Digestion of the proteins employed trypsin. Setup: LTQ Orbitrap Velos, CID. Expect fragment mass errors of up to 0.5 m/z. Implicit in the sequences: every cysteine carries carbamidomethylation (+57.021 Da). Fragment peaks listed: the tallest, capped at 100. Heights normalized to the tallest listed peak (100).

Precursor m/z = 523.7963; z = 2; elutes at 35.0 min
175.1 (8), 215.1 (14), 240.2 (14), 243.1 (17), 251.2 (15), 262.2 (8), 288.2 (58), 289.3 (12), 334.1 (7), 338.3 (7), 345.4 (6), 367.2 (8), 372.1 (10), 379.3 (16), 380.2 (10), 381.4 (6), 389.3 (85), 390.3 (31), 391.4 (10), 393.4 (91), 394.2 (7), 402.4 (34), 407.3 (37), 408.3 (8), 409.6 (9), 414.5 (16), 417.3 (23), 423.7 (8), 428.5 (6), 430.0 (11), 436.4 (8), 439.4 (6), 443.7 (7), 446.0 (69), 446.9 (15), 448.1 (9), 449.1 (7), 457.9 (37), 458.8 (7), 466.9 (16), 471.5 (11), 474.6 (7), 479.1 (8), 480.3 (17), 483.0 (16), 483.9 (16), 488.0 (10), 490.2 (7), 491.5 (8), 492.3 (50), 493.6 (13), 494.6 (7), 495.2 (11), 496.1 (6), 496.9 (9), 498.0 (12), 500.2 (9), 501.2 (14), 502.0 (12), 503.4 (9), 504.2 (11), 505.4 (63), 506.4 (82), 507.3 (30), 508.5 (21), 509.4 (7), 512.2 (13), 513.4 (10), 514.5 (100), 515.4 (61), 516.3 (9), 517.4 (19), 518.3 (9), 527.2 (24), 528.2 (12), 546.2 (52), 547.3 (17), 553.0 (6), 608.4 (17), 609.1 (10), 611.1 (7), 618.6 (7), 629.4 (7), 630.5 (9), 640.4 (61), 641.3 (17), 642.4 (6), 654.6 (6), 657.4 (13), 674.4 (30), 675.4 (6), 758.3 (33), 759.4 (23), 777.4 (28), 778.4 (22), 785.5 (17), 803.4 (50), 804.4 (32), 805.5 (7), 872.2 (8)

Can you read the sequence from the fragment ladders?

Converting the precursor at m/z 523.7963 (2+) to neutral mass gives 1045.578 Da.

In the y series, reading runs from the C-terminus and begins at water plus a proton (19.018):
y1 175.1: +156.1 = R
y2 262.2: +87.1 = S
y3 390.3: +128.1 = K/Q
y4 527.2: +136.9 = H
y5 640.4: +113.2 = L/I
y6 777.4: +137.0 = H
Spacing between the final y ion and MH+: 269.2 = a gap that fits L/I + R (order open)

b series, N-terminal end first, starting from the mass of a proton (1.007):
b(n) 407.3: +406.3 = a stretch of undetermined residues
b(n) 657.4: +250.1 = a gap that fits H + L/I, or S + Y (order open)
b(n) 785.5: +128.1 = K/Q
Delta (MH+ - H2O - last b): 243.1 = a gap that fits D + K/Q, or E + N, or G + W, or R + S (order open)

That gives {269.2}HLH(K/Q)SR; these steps do not settle the rest. L = Leu or Ile.

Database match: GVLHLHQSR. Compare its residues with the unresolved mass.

The gap of 269.2 is GVL, calculated 269.174.
The whole peptide comes to 1045.578 Da, against 1045.578 measured.

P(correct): 99%
Explained peaks: 514.5 precursor-H2O^2, 393.4 b_7^2, 389.3 y_6^2 or b_4-H2O, 446.0 y_7^2, 640.4 y_5, 407.3 b_4, 390.3 y_3, 777.4 y_6, 527.2 y_4, 641.3 y_5 M+1, 785.5 b_7, 657.4 b_6, 391.4 y_3 M+1, 408.3 b_4 M+1, 262.2 y_2, 175.1 y_1, 629.4 a_6